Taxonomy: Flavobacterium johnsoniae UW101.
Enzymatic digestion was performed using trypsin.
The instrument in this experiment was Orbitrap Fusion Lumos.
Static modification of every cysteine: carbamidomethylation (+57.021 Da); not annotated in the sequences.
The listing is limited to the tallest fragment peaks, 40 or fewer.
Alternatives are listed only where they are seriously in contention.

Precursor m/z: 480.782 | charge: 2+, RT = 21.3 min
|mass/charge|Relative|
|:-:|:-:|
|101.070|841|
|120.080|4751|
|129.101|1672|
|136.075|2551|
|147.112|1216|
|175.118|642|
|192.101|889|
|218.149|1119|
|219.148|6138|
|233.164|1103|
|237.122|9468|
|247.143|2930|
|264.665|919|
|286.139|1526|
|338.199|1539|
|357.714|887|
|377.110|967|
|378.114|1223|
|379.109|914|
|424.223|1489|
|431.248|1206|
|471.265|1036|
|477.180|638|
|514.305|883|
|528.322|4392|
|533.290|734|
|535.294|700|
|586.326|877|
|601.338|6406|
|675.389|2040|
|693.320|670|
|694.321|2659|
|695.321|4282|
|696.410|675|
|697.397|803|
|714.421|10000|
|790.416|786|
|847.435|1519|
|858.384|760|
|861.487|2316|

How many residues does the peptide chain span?
8 amino acid residues.

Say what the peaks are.
imm F 120.080, y1-H2O 129.101, y1 147.112, a2 219.148, b2 247.143, y6^2 357.714, y7^2 431.248, int LSNR 471.265, y4 514.305, y5 601.338, y6-H2O 696.410, y6-NH3 697.397, y6 714.421, y7 861.487

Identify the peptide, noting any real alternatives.
VFLSNRPK, probability 99%
Probably mixed in: LGDFPQKR, 2+, precursor 480.76. Ions: y1 175.118, b3 286.139, y4 528.322, y5 675.389, y6 790.416, y7 847.435